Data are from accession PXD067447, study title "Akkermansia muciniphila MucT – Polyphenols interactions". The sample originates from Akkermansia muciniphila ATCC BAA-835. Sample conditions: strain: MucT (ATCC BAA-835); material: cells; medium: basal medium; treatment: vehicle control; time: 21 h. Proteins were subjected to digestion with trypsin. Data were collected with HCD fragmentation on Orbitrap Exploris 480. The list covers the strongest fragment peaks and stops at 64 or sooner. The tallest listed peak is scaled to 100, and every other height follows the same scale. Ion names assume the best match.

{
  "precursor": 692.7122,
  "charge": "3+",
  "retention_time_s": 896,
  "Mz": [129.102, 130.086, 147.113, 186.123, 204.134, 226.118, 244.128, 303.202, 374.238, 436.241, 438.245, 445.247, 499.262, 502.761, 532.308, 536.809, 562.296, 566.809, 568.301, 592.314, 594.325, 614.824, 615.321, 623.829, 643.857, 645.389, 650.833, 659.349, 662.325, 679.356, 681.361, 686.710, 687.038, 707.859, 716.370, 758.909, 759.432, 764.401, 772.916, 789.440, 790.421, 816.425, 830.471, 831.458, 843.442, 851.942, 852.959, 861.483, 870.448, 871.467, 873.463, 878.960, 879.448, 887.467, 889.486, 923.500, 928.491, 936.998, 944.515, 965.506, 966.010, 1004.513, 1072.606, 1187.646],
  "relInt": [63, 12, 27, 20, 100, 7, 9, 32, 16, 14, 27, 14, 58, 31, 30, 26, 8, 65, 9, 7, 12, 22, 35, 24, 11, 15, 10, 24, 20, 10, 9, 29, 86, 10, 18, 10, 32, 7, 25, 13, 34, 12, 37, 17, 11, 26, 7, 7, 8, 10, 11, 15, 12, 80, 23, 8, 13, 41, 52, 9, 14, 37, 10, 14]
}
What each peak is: y_1 +K (147.113), y_2 +G (204.134), y_3 +V (303.202), y_4 +A (374.238), y_6 +SA (532.308), y_7 +I (645.389), y_8 +N (759.432), y_9 +A (830.471), y_10 +N (944.515), y_11 +K (1072.606), y_11 2+ (536.809), y_12 +D (1187.646), y_12 2+ (594.325), y_13 2+ +V (643.857), y_15 2+ +YK (789.440), b_5 (499.262), b_6 +Y (662.325), b_7 +K (790.421), b_8 +V (889.486), b_8 2+ (445.247), b_9 +D (1004.513), b_9 2+ (502.761), b_10 2+ +K (566.809), b_11 2+ +N (623.829), b_12 2+ +A (659.349), b_13 2+ +N (716.370), b_14 2+ +I (772.916), b_15 2+ +S (816.425), b_16 2+ +A (851.942), b_17 2+ +A (887.467), b_18 2+ +V (936.998), b_19 2+ +G (965.506), y_1-H2O (129.102), y_1-NH3 (130.086), y_2-H2O (186.123), y_18-NH3 2+ (966.010), b_8-H2O 2+ (436.241), b_11-H2O 2+ (614.824), b_11-NH3 2+ (615.321), b_12-NH3 2+ (650.833), b_13-NH3 2+ (707.859), b_14-NH3 2+ (764.401), b_16-NH3 2+ (843.442), b_17-NH3 2+ (878.960), b_18-NH3 2+ (928.491), precursor-H2O 3+ (686.710), precursor-NH3 3+ (687.038), internal-DK (244.128)
Proposed sequence: AGRVDYKVDKNANISAAVGK [secure, 99%]
Modifications: none | Elemental formula: C89H150N28O29 | Error: +1.2 ppm | Intensity explained: 89% | Backbone bonds with an ion: 15 of 19 | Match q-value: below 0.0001 | Organism: Akkermansia muciniphila | Observed mass: 2075.115 Da | Residues whose order the peaks leave open: A1-D5